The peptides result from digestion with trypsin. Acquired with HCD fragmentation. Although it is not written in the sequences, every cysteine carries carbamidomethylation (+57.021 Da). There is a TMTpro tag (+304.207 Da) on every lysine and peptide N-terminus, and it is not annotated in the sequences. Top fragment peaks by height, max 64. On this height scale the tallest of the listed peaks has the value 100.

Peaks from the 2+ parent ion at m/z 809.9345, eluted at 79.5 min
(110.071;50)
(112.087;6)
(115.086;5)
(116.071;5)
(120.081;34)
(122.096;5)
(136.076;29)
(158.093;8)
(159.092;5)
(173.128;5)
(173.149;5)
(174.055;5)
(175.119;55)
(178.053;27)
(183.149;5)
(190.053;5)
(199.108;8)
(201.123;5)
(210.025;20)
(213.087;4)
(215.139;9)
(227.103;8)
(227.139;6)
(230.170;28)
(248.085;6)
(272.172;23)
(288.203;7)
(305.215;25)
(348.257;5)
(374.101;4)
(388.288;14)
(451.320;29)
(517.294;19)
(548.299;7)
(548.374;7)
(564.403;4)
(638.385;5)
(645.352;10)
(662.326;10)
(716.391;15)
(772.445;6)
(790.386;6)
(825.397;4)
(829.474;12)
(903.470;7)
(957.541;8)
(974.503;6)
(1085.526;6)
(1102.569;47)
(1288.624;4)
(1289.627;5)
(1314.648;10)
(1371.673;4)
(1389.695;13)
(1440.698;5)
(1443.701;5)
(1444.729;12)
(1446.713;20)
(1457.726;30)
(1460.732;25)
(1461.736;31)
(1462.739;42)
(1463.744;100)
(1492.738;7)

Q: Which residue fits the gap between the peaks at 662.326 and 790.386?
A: The gap is 128.060, which matches glutamine (Q), residue mass 128.059.

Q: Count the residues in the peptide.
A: A total of 11 residues.

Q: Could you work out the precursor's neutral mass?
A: Evaluating 2 × (m/z − 1.00728) gives 1617.854 Da.

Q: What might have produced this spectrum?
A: PDQALQQMLDR
Confidence in the match: 99%

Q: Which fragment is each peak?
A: [(112.087, "imm R-NH3"), (158.093, "y1-NH3"), (175.119, "y1"), (305.215, "whole tag"), (517.294, "b2"), (645.352, "b3"), (662.326, "y5"), (716.391, "b4"), (790.386, "y6"), (829.474, "b5"), (903.470, "y7"), (957.541, "b6"), (974.503, "y8"), (1102.569, "y9"), (1444.729, "b10")]